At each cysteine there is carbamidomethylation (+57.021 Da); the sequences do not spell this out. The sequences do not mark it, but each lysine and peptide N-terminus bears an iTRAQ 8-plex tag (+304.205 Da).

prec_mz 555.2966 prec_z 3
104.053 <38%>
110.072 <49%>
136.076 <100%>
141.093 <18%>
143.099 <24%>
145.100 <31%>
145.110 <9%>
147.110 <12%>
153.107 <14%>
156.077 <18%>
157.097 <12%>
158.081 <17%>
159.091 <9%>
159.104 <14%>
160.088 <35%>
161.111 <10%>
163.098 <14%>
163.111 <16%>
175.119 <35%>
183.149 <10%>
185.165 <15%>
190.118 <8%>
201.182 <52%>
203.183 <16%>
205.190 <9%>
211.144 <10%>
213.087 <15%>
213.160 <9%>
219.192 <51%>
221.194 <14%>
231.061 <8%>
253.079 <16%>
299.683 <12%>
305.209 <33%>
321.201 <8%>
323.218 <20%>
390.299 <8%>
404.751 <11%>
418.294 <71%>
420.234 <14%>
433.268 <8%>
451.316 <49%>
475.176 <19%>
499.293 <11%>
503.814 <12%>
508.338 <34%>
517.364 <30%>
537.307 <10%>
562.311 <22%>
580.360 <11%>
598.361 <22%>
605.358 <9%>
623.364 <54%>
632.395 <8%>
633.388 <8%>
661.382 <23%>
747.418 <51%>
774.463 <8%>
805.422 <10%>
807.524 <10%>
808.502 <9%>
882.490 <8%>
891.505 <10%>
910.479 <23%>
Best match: LVN(+0.98)DYMN(+0.98)GK - almost certain, 99%
Calculated monoisotopic mass: 1662.8748 Da
Peak identities:
104.053 <38%> (imm. M)
110.072 <49%> (?)
136.076 <100%> (imm. Y)
141.093 <18%> (?)
143.099 <24%> (?)
145.100 <31%> (?)
145.110 <9%> (?)
147.110 <12%> (?)
153.107 <14%> (?)
156.077 <18%> (?)
157.097 <12%> (?)
158.081 <17%> (?)
159.091 <9%> (?)
159.104 <14%> (?)
160.088 <35%> (?)
161.111 <10%> (?)
163.098 <14%> (?)
163.111 <16%> (?)
175.119 <35%> (?)
183.149 <10%> (?)
185.165 <15%> (?)
190.118 <8%> (?)
201.182 <52%> (?)
203.183 <16%> (?)
205.190 <9%> (?)
211.144 <10%> (?)
213.087 <15%> (?)
213.160 <9%> (?)
219.192 <51%> (?)
221.194 <14%> (?)
231.061 <8%> (?)
253.079 <16%> (?)
299.683 <12%> (?)
305.209 <33%> (?)
321.201 <8%> (?)
323.218 <20%> (?)
390.299 <8%> (a1+)
404.751 <11%> (?)
418.294 <71%> (b1+)
420.234 <14%> (?)
433.268 <8%> (?)
451.316 <49%> (y1+)
475.176 <19%> (?)
499.293 <11%> (?)
503.814 <12%> (?)
508.338 <34%> (y2+)
517.364 <30%> (b2+)
537.307 <10%> (?)
562.311 <22%> (?)
580.360 <11%> (?)
598.361 <22%> (?)
605.358 <9%> (y3-H2O+)
623.364 <54%> (y3+)
632.395 <8%> (b3+)
633.388 <8%> (?)
661.382 <23%> (?)
747.418 <51%> (b4+)
774.463 <8%> (?)
805.422 <10%> (?)
807.524 <10%> (?)
808.502 <9%> (?)
882.490 <8%> (a5+)
891.505 <10%> (?)
910.479 <23%> (b5+)

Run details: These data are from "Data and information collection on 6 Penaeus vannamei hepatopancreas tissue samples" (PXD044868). The sample comes from Penaeus vannamei. Recorded for this sample: material: hepatopancreas; treatment: white spot syndrome virus infection; time: 12 h post infection. The digest was prepared with trypsin. Analysis was carried out on Q Exactive HF.